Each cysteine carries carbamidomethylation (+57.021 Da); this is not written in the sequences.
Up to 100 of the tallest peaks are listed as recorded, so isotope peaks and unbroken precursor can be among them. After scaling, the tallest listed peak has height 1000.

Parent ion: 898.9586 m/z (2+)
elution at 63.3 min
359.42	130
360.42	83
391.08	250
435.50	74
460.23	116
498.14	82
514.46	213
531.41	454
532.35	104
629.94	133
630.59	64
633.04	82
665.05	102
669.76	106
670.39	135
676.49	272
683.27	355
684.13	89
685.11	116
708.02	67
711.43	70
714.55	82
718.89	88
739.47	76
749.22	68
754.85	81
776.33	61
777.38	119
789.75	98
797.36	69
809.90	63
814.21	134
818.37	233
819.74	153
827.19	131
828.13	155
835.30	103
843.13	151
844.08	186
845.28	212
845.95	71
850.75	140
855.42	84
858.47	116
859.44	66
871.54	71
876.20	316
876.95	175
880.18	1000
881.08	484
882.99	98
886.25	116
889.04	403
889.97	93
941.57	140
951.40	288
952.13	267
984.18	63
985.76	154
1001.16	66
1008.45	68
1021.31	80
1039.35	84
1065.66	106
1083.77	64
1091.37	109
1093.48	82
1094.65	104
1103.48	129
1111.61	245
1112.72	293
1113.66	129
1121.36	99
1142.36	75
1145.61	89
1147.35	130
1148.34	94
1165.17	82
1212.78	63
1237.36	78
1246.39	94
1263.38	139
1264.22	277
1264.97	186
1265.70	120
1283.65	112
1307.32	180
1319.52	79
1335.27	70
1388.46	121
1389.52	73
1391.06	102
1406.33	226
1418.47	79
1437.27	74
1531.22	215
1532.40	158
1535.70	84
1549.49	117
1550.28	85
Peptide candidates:
  VVDTVAFM[Dioxidation]LIDAVESR: strong
Modified residues: dioxidation on M8 | Theoretical neutral mass: 1795.9026 Da | Mass error: +0.0 ppm | From protein: UVI-1 protein (BN1708_005060, A0A0G4MD48) | Location: 146-161 | Organism: Verticillium longisporum | Observed mass: 1795.903 Da | Order not shown by the fragments: V1-V5, A6-L9, D11-V13, S15-R16
Assignments:
ion	m/z
y3	391.08
b9	1008.45
b10-H2O	1103.48
b10	1121.36
y11	1283.65
b14	1535.70

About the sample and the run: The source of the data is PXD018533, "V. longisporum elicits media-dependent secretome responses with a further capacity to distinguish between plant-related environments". The sample is from Verticillium longisporum. The sample: strain: Vl43; material: culture supernatant (exoproteome); medium: simulated xylem medium; time: 4 days in test medium after 4 days pre-culture. The proteins underwent trypsin digestion. Spectra from LTQ Orbitrap Velos, fragmentation method CID. The fragment scans are low resolution (about ±0.5 m/z).